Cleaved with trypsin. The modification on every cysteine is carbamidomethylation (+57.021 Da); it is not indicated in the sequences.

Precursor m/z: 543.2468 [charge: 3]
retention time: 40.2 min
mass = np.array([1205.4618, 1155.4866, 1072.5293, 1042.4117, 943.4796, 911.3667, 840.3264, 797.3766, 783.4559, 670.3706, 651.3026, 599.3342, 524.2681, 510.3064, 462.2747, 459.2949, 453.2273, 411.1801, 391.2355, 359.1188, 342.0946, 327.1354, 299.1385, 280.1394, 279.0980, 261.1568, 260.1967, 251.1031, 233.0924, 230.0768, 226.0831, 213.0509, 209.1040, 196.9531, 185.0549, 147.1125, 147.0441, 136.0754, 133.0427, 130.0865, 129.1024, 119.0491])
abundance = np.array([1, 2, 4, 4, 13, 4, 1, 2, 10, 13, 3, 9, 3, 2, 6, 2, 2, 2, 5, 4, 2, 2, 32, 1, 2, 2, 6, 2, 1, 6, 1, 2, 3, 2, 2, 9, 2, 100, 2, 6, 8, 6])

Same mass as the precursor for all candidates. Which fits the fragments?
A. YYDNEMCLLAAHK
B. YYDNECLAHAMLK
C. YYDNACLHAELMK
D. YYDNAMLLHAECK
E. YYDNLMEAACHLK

Candidate B: YYDNECLAHAMLK.

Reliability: 99%
Peaks accounted for: 147.1125: y1, 260.1967: y2, 391.2355: y3, 462.2747: y4, 599.3342: y5, 670.3706: y6, 783.4559: y7, 943.4796: y8, 1072.5293: y9, 651.3026: y11 2+, 327.1354: b2, 129.1024: y1-H2O, 130.0865: y1-NH3, 299.1385: a2, 209.1040: internal AH, 230.0768: internal DN, 251.1031: internal YD-CO, 279.0980: internal YD, 280.1394: internal AHA, 359.1188: internal DNE, 411.1801: internal AHAM, 453.2273: internal HAML, 133.0427: C(cam) immonium, 136.0754: Y immonium